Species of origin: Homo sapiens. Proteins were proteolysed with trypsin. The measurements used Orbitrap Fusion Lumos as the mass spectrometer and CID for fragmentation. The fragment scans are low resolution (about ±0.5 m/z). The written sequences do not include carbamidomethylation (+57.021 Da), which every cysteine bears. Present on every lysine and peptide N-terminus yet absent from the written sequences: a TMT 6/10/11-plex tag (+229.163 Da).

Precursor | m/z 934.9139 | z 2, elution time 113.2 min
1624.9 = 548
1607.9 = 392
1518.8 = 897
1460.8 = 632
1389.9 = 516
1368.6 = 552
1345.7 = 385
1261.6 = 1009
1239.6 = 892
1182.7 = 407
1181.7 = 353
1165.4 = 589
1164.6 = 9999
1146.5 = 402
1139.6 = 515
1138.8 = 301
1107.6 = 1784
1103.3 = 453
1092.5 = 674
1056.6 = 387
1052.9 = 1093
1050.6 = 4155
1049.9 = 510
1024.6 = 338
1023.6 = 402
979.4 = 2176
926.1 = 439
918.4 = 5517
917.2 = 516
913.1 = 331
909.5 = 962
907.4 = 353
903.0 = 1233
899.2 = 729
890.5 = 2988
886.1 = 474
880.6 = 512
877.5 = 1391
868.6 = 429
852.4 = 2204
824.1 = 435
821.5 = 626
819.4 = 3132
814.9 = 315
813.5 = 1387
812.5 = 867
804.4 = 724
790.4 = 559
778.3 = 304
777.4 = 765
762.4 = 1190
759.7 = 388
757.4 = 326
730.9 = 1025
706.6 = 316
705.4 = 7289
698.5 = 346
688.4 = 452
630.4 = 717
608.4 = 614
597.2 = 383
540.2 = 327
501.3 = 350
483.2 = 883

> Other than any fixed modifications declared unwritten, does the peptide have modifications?
Yes, namely oxidation on M5.

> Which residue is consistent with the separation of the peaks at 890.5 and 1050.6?
Difference 160.1, in line with cysteine (C) with carbamidomethylation (residue mass 160.0).

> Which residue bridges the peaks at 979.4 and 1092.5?
The gap is 113.1, which matches leucine or isoleucine (L/I), residue mass 113.1.

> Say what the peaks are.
{"y5": 608.4, "y6": 705.4, "y7": 762.4, "y8": 819.4, "y9": 979.4, "y10": 1092.5, "y11": 1239.6, "y12": 1368.6, "b3": 501.3, "b4": 630.4, "b5": 777.4, "b6": 890.5, "b7": 1050.6, "b8": 1107.6, "b9": 1164.6, "b10": 1261.6, "b12": 1518.8, "y6-NH3": 688.4, "b9-H2O": 1146.5, "prec-H2O²⁺": 926.1, "y6+i": 706.6, "b5+i": 778.3, "b9+i": 1165.4}

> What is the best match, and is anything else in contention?
GDVEM[Oxidation]LCGGPPCQGF, probability 0.99

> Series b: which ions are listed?
b3, b4, b5, b6, b7, b8, b9, b10 and b12.

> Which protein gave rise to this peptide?
DNA (cytosine-5)-methyltransferase 1 (DNMT1, P26358), residues 1215 to 1229.

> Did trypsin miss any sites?
Count: 0.